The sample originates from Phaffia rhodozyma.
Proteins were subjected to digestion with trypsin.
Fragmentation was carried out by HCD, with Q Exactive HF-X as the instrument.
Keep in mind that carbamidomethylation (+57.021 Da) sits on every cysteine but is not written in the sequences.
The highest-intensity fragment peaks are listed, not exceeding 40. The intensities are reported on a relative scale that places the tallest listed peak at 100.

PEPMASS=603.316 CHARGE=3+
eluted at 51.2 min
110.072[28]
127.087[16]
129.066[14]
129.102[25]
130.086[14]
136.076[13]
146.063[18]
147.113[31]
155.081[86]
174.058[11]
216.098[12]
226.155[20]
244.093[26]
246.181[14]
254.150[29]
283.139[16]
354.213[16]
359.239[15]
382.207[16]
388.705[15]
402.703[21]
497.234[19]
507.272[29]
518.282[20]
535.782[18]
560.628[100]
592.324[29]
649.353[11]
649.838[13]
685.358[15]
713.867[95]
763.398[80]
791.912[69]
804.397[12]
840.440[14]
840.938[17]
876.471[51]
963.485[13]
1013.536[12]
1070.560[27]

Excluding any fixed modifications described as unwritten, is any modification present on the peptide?
None.

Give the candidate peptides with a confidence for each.
GAPGVGADIGHINTNSTVK
Assignment confidence: 0.99
Alternatives: none close

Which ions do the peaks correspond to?
560.628 is y17^3, 713.867 is y14^2, 155.081 is internal PG, 763.398 is y7, 791.912 is y16^2, 876.471 is y8, 147.113 is y1, 592.324 is y11^2, 254.150 is internal PGV, 507.272 is y9^2, 110.072 is Imm-H, 1070.560 is y10, 244.093 is internal GAD, 129.102 is y1-H2O, 497.234 is internal PGVGAD, 535.782 is y10^2, 840.938 is y17^2+i, 127.087 is internal PG-CO, 382.207 is b5, 283.139 is b4, 354.213 is a5, 685.358 is y13^2, 130.086 is y1-NH3, 840.440 is y17^2, 246.181 is y2, 129.066 is b2, 649.838 is y12^2, 1013.536 is y9, 216.098 is internal NT, 649.353 is y6